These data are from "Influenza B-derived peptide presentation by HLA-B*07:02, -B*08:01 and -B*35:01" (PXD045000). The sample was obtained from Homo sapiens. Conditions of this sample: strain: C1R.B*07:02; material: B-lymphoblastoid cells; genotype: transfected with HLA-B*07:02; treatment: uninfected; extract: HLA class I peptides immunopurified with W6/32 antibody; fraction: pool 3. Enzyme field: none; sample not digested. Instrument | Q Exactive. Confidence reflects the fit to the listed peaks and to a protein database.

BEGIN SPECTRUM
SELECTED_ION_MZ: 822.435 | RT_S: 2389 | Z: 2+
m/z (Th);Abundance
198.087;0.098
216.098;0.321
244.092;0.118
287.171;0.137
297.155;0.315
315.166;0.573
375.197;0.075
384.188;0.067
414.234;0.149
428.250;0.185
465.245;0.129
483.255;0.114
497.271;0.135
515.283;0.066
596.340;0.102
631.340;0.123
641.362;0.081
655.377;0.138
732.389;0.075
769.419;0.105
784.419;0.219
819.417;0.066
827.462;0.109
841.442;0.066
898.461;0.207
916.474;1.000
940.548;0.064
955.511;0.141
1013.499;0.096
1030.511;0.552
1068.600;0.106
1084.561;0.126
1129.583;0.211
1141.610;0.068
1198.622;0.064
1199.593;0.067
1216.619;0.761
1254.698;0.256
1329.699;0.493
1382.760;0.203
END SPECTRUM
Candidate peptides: {"NTVISVNPSTKLQEGG": "high, 99%"}
PTMs: none
Formula: C69H118N20O26
Calculated mass: 1642.8526 Da
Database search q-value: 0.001
Protein's organism: Homo sapiens
Stretches of unproven order: N1-T2, E14-G16
Peak assignments: y6 (631.34) | y7 (732.39) | y8 (819.42) | y9 (916.47) | y10 (1030.51) | y11 (1129.58) | y12 (1216.62) | y13 (1329.70) | b2 (216.10) | b3 (315.17) | b4 (428.25) | b5 (515.28) | b11 (1141.61) | b12 (1254.70) | b13 (1382.76) | y3-H2O (244.09) | y9-H2O (898.46) | y10-NH3 (1013.50) | y12-NH3 (1199.59) | b2-H2O (198.09) | b3-H2O (297.16) | b5-H2O (497.27) | b6-H2O (596.34) | a3 (287.17) | int. ISVN (414.23) | int. PSTKLQ (655.38)